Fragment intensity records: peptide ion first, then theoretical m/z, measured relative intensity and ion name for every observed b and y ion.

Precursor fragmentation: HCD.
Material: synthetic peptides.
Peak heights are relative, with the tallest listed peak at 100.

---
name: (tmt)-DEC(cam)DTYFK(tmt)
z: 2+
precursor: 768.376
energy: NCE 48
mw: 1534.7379
moz: [345.197, 376.276, 474.240, 523.344, 634.270, 686.407, 749.297, 787.455, 850.345, 1013.408]
I: [100, 38, 39, 23, 16, 8, 85, 4, 12, 3]
label: ["b1", "y1", "b2", "y2", "b3", "y3", "b4", "y4", "b5", "b6"]

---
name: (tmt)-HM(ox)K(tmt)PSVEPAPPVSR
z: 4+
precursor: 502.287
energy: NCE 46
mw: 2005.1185
moz: [175.119, 184.118, 229.640, 257.636, 262.151, 278.166, 291.179, 323.530, 352.541, 361.219, 362.211, 367.229, 436.265, 458.272, 484.791, 514.265, 528.307, 555.325, 577.841, 626.362, 642.363, 690.889, 723.415]
I: [28, 5, 15, 12, 12, 27, 17, 2, 6, 13, 2, 40, 52, 100, 2, 1, 17, 81, 7, 8, 11, 1, 18]
label: ["y1", "b1(2+)", "y4(2+)", "b2(2+)", "y2", "y5(2+)", "b3(3+)", "b4(3+)", "b5(3+)", "y3", "y7(2+)", "b1", "b3(2+)", "y4", "b4(2+)", "b2", "b5(2+)", "y5", "b6(2+)", "y6", "b7(2+)", "b8(2+)", "y7"]

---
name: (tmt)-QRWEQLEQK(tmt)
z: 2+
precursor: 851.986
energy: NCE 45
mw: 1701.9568
moz: [358.229, 376.276, 415.230, 479.259, 504.334, 514.330, 633.377, 700.409, 746.461, 829.452, 874.520, 957.510, 1003.562, 1070.594, 1189.641, 1199.637, 1327.696]
I: [100, 71, 13, 8, 41, 61, 23, 9, 17, 75, 11, 17, 9, 11, 12, 29, 11]
label: ["b1", "y1", "b4(2+)", "b5(2+)", "y2", "b2", "y3", "b3", "y4", "b4", "y5", "b5", "y6", "b6", "y7", "b7", "b8"]

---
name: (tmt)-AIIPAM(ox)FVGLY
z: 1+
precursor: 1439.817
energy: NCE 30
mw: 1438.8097
moz: [301.207, 414.291, 527.375, 624.428, 695.465, 842.501, 913.449, 989.569, 1088.638, 1145.659, 1258.743]
I: [19, 70, 100, 2, 13, 6, 3, 5, 4, 2, 2]
label: ["b1", "b2", "b3", "b4", "b5", "b6", "y8", "b7", "b8", "b9", "b10"]

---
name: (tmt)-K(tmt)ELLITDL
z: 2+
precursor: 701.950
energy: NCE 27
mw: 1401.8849
moz: [247.129, 348.177, 461.261, 471.823, 528.365, 578.889, 587.428, 636.402, 716.471, 829.555, 942.639, 1055.723]
I: [2, 5, 1, 25, 55, 37, 1, 100, 1, 2, 3, 4]
label: ["y2", "y3", "y4", "b4(2+)", "b5(2+)", "b6(2+)", "b1", "b7(2+)", "b2", "b3", "b4", "b5"]

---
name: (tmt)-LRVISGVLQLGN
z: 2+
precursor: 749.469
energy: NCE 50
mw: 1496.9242
moz: [133.061, 190.082, 303.166, 343.254, 428.284, 477.819, 499.355, 534.361, 598.424, 711.508, 798.540, 855.561, 954.630, 1067.714, 1195.772]
I: [18, 10, 4, 45, 100, 33, 42, 5, 12, 6, 14, 83, 32, 8, 2]
label: ["y1", "y2", "y3", "b1", "b6(2+)", "b7(2+)", "b2", "b8(2+)", "b3", "b4", "b5", "b6", "b7", "b8", "b9"]

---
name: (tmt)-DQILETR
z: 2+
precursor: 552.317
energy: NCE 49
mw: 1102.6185
moz: [175.119, 276.167, 345.197, 405.209, 473.256, 518.293, 586.340, 631.377, 699.424, 759.436, 828.466]
I: [68, 75, 67, 3, 100, 5, 29, 2, 6, 7, 2]
label: ["y1", "y2", "b1", "y3", "b2", "y4", "b3", "y5", "b4", "y6", "b5"]

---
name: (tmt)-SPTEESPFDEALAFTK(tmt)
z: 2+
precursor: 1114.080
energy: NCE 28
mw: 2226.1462
moz: [317.202, 376.276, 477.323, 515.303, 624.392, 644.345, 695.429, 773.388, 808.513, 860.420, 879.550, 955.983, 1008.593, 1104.541, 1123.620, 1219.568, 1348.611, 1367.741, 1419.648, 1454.773, 1532.732, 1583.815, 1603.769, 1910.958]
I: [100, 52, 61, 9, 62, 41, 56, 69, 26, 68, 32, 60, 94, 20, 11, 76, 19, 70, 17, 39, 21, 17, 23, 12]
label: ["b1", "y1", "y2", "b3", "y3", "b4", "y4", "b5", "y5", "b6", "y6", "y15(2+)", "y7", "b8", "y8", "b9", "b10", "y10", "b11", "y11", "b12", "y12", "b13", "y15"]

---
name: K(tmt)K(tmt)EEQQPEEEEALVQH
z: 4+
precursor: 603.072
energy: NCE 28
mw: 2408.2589
moz: [156.077, 284.135, 358.265, 367.894, 383.204, 410.580, 422.786, 442.931, 485.945, 487.308, 496.288, 528.959, 551.337, 567.325, 571.974, 590.778, 614.988, 615.366, 638.667, 696.367, 728.414, 792.935, 825.410, 857.457, 921.978, 954.453, 957.496, 1180.548]
I: [27, 6, 8, 4, 10, 10, 6, 4, 6, 16, 10, 4, 31, 12, 4, 16, 6, 100, 4, 8, 10, 8, 10, 4, 2, 10, 4, 10]
label: ["y1", "y2", "b2(2+)", "b5(3+)", "y3", "b6(3+)", "b3(2+)", "b7(3+)", "b8(3+)", "b4(2+)", "y4", "b9(3+)", "b5(2+)", "y5", "b10(3+)", "y10(2+)", "b11(3+)", "b6(2+)", "b12(3+)", "y6", "b8(2+)", "b9(2+)", "y7", "b10(2+)", "b11(2+)", "y8", "b12(2+)", "y10"]

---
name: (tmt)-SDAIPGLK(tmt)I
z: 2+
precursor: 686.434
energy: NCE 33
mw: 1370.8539
moz: [317.202, 378.763, 432.229, 489.360, 503.266, 602.444, 616.350, 620.887, 659.465, 713.403, 756.518, 770.425, 869.602, 883.509, 940.639, 1055.666]
I: [7, 1, 33, 9, 33, 2, 78, 27, 5, 1, 100, 2, 6, 4, 13, 3]
label: ["b1", "y5(2+)", "b2", "y2", "b3", "y3", "b4", "b8(2+)", "y4", "b5", "y5", "b6", "y6", "b7", "y7", "y8"]